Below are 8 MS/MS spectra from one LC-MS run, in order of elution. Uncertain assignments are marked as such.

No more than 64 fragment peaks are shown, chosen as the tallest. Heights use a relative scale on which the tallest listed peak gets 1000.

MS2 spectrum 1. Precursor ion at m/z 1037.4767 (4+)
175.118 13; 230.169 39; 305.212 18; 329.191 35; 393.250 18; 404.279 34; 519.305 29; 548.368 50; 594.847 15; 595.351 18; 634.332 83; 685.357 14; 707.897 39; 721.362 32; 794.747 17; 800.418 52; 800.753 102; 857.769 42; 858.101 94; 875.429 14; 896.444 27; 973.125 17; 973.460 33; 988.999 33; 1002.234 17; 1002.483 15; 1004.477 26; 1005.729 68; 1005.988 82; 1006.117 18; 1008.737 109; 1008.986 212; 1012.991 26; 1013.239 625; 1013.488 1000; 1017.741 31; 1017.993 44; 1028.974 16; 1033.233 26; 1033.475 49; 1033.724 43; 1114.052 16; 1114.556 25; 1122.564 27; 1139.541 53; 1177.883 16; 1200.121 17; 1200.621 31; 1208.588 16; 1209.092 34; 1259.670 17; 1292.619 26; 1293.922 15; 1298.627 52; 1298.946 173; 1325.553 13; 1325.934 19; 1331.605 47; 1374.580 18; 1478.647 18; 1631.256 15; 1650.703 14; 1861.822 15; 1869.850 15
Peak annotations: 548.368 [y2], 594.847 [y7(2+)], 707.897 [y9(2+)], 1200.121 [y17(2+)], 800.418 [y17(3+)], 857.769 [y19(3+)], 404.279 [b1], 519.305 [b2], 634.332 [b3], 721.362 [b4], 1478.647 [b13-H3PO4], 1650.703 [b15-H3PO4], 1012.991 [parent-H3PO4(4+)], 305.212 [whole tag], 595.351 [y7(2+) isotope], 800.753 [y17(3+) isotope], 858.101 [y19(3+) isotope], 1200.621 [y17(2+) isotope]
Putative peptide: (+304.21)-VDDSPS(+79.97)TSGGSSDGDQRESVQQEPEREQVQPK(+304.21)
Confidence: very weak, 25%
Other candidates: (+304.21)-VDDSPSTS(+79.97)GGSSDGDQRESVQQEPEREQVQPK(+304.21) - very weak, 20%; (+304.21)-VDDSPSTSGGS(+79.97)SDGDQRESVQQEPEREQVQPK(+304.21) - very weak, 15%; (+304.21)-VDDSPST(+79.97)SGGSSDGDQRESVQQEPEREQVQPK(+304.21) - very weak, 10%; anything else - very weak, 30%

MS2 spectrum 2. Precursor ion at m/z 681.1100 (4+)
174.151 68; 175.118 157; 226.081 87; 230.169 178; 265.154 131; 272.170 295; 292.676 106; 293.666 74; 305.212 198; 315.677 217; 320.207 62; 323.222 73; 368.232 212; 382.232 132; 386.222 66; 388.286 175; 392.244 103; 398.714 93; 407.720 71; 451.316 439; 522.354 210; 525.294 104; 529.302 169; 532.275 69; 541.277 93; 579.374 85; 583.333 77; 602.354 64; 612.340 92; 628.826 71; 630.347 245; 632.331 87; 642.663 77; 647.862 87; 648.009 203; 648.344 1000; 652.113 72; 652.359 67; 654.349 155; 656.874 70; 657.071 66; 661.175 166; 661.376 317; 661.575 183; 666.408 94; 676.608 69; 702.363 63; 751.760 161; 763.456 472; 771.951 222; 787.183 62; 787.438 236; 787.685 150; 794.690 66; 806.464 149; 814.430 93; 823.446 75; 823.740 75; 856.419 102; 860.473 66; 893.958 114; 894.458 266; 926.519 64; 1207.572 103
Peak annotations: 451.316 [y1], 579.374 [y2], 666.408 [y3], 763.456 [y4], 382.232 [y4(2+)], 926.519 [y5], 771.951 [y8(2+)], 392.244 [b1], 529.302 [b2], 265.154 [b2(2+)], 630.347 [b3], 315.677 [b3(2+)], 814.430 [b5], 407.720 [b5(2+)], 806.464 [y9-H3PO4(2+)], 612.340 [b3-H2O], 398.714 [b5-H2O(2+)], 541.277 [b8-H3PO4(2+)], 602.354 [a3], 676.608 [parent-H2O(4+)], 305.212 [whole tag]
Putative peptide: (+304.21)-SHTPSPTS(+79.97)PK(+304.21)SYPSQK(+304.21)
Confidence: strong, 95%
Other candidates: none close
Chemical formula: C99[13C]21H193N24[15N]6O38P

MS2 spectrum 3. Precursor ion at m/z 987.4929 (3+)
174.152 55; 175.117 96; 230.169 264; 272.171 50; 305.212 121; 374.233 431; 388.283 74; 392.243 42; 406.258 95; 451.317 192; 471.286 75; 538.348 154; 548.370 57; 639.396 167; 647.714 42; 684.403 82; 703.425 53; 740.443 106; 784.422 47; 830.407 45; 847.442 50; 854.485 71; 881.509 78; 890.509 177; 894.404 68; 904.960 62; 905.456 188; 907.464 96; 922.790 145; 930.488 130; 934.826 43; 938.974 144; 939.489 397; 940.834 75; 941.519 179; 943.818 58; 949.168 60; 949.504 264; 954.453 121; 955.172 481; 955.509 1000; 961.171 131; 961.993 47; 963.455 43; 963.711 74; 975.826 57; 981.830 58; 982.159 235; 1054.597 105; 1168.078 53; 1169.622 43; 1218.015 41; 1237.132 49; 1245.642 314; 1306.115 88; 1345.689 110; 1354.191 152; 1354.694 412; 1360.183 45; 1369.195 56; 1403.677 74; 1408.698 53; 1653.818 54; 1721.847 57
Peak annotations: 451.317 [y1], 538.348 [y2], 639.396 [y3], 740.443 [y4], 854.485 [y5], 941.519 [y6], 1054.597 [y7], 1169.622 [y8], 471.286 [b2-H3PO4], 684.403 [b4-H3PO4], 963.455 [b6-NH3], 847.442 [b14-H3PO4(2+)], 904.960 [b15-H3PO4(2+)], 981.830 [parent-NH3(3+)], 305.212 [whole tag]
Putative peptide: (+304.21)-S(+79.97)PGRPTQGALGEQQDLSNTTSK(+304.21)
Confidence: moderate, 80%
Other candidates: (+304.21)-SPGRPT(+79.97)QGALGEQQDLSNTTSK(+304.21) - very weak, 10%

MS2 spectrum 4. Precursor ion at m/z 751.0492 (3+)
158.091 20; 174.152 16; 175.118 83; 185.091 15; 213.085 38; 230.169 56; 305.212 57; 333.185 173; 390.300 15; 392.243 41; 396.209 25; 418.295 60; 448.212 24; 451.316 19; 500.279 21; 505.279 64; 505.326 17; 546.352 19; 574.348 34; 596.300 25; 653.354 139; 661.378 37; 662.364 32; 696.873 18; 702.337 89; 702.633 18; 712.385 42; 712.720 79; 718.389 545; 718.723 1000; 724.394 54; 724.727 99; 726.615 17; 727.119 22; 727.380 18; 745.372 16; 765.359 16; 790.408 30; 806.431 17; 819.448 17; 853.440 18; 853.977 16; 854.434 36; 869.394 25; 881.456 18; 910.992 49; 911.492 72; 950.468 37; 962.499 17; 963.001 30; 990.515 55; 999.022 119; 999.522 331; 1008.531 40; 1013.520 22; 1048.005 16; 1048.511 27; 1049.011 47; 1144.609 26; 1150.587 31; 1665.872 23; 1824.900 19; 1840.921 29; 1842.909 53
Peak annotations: 175.118 [y1], 333.185 [y3], 448.212 [y4], 505.279 [y6(2+)], 790.408 [y12(2+)], 392.243 [b1], 505.326 [b2], 158.091 [y1-NH3], 881.456 [y14-H3PO4(2+)], 574.348 [b3-H3PO4], 819.448 [b6-H3PO4], 1144.609 [b9-H3PO4], 910.992 [b12-H3PO4(2+)], 718.389 [parent-H3PO4(3+)], 745.372 [parent-NH3(3+)], 305.212 [whole tag], 718.723 [parent-H3PO4(3+) isotope], 911.492 [b12-H3PO4(2+) isotope]
Putative peptide: (+304.21)-SIS(+79.97)TSGPLDK(+304.21)EDTGR
Confidence: strong, 90%
Other candidates: (+304.21)-SISTS(+79.97)GPLDK(+304.21)EDTGR - very weak, 5%
Chemical formula: C79[13C]14H158N21[15N]4O36P

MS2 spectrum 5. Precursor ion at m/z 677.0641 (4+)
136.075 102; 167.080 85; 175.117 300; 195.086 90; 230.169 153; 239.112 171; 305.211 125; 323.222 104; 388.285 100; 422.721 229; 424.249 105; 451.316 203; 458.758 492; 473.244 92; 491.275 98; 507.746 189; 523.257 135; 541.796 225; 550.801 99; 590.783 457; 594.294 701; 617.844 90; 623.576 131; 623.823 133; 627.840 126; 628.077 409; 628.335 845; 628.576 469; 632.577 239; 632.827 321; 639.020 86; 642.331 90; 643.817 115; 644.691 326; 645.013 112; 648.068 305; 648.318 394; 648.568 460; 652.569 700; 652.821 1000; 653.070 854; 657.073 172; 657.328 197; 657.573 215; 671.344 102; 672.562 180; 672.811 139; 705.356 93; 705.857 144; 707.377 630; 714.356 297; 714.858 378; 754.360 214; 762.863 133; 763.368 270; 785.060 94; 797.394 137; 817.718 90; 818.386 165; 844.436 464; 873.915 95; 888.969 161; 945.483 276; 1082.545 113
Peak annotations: 175.117 [y1], 523.257 [y4], 594.294 [y5], 707.377 [y6], 844.436 [y7], 422.721 [y7(2+)], 945.483 [y8], 473.244 [y8(2+)], 1082.545 [y9], 714.356 [y12(2+)], 491.275 [b2], 424.249 [b5(2+)], 507.746 [b6(2+)], 705.356 [y12-H2O(2+)], 797.394 [y14-H3PO4(2+)], 458.758 [b6-H3PO4(2+)], 590.783 [b8-H3PO4(2+)], 763.368 [b11-H3PO4(2+)], 652.569 [parent-H3PO4(4+)], 672.562 [parent-H2O(4+)], 672.811 [parent-NH3(4+)], 239.112 [int TH], 136.075 [Imm-Y], 305.211 [whole tag], 652.821 [parent-H3PO4(4+) isotope], 653.070 [parent-H3PO4(4+) 2nd isotope], 705.857 [y12-H2O(2+) isotope], 714.858 [y12(2+) isotope]
Putative peptide: (+304.21)-GELSRS(+79.97)PS(+79.97)PFTHTHLAQGYR
Confidence: strong, 95%
Other candidates: none close
Chemical formula: C106[13C]7H176N32[15N]2O39P2

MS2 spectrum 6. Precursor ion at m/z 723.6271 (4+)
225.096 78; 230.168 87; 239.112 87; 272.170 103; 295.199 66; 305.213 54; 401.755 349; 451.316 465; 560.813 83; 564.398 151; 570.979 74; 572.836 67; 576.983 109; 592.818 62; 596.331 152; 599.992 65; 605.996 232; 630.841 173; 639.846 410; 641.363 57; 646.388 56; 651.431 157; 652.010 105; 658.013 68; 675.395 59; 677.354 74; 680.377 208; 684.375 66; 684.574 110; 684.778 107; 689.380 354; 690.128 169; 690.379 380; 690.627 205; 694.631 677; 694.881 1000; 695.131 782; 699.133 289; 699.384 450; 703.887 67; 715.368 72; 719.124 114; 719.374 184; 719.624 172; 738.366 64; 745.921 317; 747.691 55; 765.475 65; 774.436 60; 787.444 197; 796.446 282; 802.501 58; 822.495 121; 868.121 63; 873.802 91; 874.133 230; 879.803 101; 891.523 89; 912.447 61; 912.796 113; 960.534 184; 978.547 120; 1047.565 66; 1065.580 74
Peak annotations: 451.316 [y1], 564.398 [y2], 651.431 [y3], 765.475 [y4], 822.495 [y5], 802.501 [b4], 401.755 [b4(2+)], 560.813 [b8(2+)], 596.331 [b9(2+)], 639.846 [b10(2+)], 689.380 [b11(2+)], 745.921 [b12(2+)], 796.446 [b13(2+)], 576.983 [b14(3+)], 605.996 [b15(3+)], 747.691 [b19(3+)], 978.547 [y7-H3PO4], 1065.580 [y8-H3PO4], 630.841 [b10-H2O(2+)], 680.377 [b11-H2O(2+)], 787.444 [b13-H2O(2+)], 699.133 [parent-H3PO4(4+)], 719.124 [parent-H2O(4+)], 719.374 [parent-NH3(4+)], 225.096 [int HS], 239.112 [int TH], 305.213 [whole tag], 699.384 [parent-H3PO4(4+) isotope], 719.624 [parent-NH3(4+) isotope]
Putative peptide: (+304.21)-RLIDSSGSASVLTHSSS(+79.97)GNSLK(+304.21)
Confidence: weak, 50%
Other candidates: (+304.21)-RLIDSSGSASVLTHSS(+79.97)SGNSLK(+304.21) - very weak, 30%; (+304.21)-RLIDSSGSASVLTHS(+79.97)SSGNSLK(+304.21) - very weak, 15%

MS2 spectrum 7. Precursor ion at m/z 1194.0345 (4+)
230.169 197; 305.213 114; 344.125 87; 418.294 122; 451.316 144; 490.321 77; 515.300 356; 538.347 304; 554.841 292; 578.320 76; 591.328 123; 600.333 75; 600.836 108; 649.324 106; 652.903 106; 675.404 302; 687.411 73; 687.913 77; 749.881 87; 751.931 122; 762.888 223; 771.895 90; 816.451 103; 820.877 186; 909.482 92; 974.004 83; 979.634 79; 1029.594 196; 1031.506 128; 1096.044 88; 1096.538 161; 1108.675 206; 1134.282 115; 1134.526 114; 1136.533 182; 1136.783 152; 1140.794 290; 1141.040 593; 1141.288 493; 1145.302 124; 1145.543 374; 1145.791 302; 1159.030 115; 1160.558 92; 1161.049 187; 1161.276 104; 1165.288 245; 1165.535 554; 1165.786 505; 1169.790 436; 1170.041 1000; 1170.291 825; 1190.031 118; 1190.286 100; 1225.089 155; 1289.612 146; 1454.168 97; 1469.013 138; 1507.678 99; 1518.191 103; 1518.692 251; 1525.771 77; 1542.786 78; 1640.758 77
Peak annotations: 451.316 [y1], 538.347 [y2], 675.404 [y3], 1029.594 [y7], 515.300 [y7(2+)], 649.324 [y9(2+)], 1640.758 [y12], 820.877 [y12(2+)], 418.294 [b1], 979.634 [b3], 490.321 [b3(2+)], 1108.675 [b4], 554.841 [b4(2+)], 652.903 [b6(2+)], 600.333 [y9-H3PO4(2+)], 1542.786 [y12-H3PO4], 771.895 [y12-H3PO4(2+)], 687.411 [b7-H3PO4(2+)], 751.931 [b8-H3PO4(2+)], 816.451 [b9-H3PO4(2+)], 909.482 [b11-H3PO4(2+)], 974.004 [b12-H3PO4(2+)], 1096.044 [b14-H3PO4(2+)], 1160.558 [b15-H3PO4(2+)], 1518.191 [b21-H3PO4(2+)], 344.125 [int PMD], 305.213 [whole tag], 600.836 [y9-H3PO4(2+) isotope], 687.913 [b7-H3PO4(2+) isotope], 1096.538 [b14-H3PO4(2+) isotope], 1518.692 [b21-H3PO4(2+) isotope]
Putative peptide: (+304.21)-IK(+304.21)EEPVS(+79.97)EEGEEDEEQEAEEEPMDTS(+79.97)PSGLHSK(+304.21)
Confidence: strong, 90%
Other candidates: (+304.21)-IK(+304.21)EEPVS(+79.97)EEGEEDEEQEAEEEPMDT(+79.97)SPSGLHSK(+304.21) - very weak, 10%
Chemical formula: C175[13C]21H311N41[15N]6O83P2S

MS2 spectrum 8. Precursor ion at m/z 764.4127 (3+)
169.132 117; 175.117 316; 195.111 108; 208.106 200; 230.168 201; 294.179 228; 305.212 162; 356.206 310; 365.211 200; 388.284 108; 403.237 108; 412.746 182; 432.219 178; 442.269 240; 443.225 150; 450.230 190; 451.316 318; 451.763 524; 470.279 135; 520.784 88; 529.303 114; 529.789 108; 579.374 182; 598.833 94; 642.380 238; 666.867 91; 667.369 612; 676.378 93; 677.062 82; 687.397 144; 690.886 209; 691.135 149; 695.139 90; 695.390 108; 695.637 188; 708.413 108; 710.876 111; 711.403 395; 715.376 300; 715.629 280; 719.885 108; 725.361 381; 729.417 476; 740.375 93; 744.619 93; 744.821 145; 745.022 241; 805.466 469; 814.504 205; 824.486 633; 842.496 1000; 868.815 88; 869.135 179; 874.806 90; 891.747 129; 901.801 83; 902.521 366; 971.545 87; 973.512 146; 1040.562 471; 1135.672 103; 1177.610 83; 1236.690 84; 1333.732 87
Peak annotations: 451.316 [y1], 579.374 [y2], 708.413 [y3], 805.466 [y4], 403.237 [y4(2+)], 902.521 [y5], 451.763 [y5(2+)], 725.361 [y10(2+)], 442.269 [b1], 529.303 [b2], 642.380 [b3], 729.417 [b4], 365.211 [b4(2+)], 842.496 [b5], 470.279 [b6(2+)], 1135.672 [b8], 971.545 [y6-H3PO4], 529.789 [y7-H3PO4(2+)], 676.378 [y10-H3PO4(2+)], 711.403 [b4-H2O], 356.206 [b4-H2O(2+)], 824.486 [b5-H2O], 412.746 [b5-H2O(2+)], 814.504 [a5], 195.111 [int PP], 294.179 [int PPV], 305.212 [whole tag]
Putative peptide: (+304.21)-HSLSIPPVSS(+79.97)PPEQK(+304.21)
Confidence: strong, 85%
Other candidates: (+304.21)-HSLSIPPVS(+79.97)SPPEQK(+304.21) - very weak, 10%
Chemical formula: C87[13C]14H166N21[15N]4O32P

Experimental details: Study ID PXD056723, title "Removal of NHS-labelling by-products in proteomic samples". The study covers Homo sapiens and Bos taurus. Recorded for this sample: strain: Expi293; material: cell line tryptic peptides; treatment: pooled quench conditions; extract: phosphopeptide enriched (Zr IMAC); pooled channels: Tris, hydroxylamine, methylamine quench. Cleaved with trypsin. Instrument used: Orbitrap Ascend. Fragmentation used: HCD.